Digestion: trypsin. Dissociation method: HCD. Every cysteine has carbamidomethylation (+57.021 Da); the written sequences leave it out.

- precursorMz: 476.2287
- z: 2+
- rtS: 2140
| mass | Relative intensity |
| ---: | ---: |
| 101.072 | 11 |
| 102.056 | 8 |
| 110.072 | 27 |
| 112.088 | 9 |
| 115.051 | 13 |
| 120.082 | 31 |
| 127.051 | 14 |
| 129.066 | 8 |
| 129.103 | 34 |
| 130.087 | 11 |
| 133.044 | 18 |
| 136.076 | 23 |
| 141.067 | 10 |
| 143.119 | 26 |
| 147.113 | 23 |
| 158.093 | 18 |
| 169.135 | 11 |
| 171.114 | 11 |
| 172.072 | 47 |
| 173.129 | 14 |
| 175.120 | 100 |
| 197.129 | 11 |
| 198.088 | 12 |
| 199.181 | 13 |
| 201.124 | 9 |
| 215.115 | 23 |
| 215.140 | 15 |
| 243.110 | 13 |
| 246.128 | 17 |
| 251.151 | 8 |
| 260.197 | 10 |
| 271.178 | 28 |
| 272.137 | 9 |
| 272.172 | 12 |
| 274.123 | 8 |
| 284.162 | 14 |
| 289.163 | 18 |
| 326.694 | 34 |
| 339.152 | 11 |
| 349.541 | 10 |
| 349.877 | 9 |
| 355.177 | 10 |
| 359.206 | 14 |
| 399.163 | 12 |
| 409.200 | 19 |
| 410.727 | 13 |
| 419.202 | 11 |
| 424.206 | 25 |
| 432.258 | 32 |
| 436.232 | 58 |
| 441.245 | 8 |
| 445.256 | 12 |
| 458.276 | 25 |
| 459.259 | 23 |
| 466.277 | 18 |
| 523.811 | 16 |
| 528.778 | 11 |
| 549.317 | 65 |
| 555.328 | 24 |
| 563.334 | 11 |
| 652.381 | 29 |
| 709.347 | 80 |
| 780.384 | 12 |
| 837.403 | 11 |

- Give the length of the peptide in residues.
  Residue count: 9.

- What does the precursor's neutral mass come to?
  By the relation M = (m/z − 1.00728) × 2, M is 950.443 Da.

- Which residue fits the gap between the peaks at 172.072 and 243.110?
  Gap 71.038: alanine (A), residue mass 71.037.

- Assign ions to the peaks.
  112.088 Imm-R-NH3, 115.051 b2, 120.082 Imm-F, 133.044 Imm-C(cam), 158.093 y1-NH3, 172.072 b3, 175.120 y1, 215.115 a4, 243.110 b4, 272.137 y2-NH3, 289.163 y2, 355.177 y5 2+, 436.232 y3, 549.317 y4, 709.347 y5, 780.384 y6, 837.403 y7

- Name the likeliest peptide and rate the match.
  GGGACLFNR (confident, 99%)

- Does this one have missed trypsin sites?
  Zero missed sites.

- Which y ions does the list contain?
  y1, y2, y3, y4, y5, y6 and y7.

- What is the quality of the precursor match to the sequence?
  Expected m/z 476.2269; deviation +3.8 ppm.

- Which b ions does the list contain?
  b2, b3 and b4.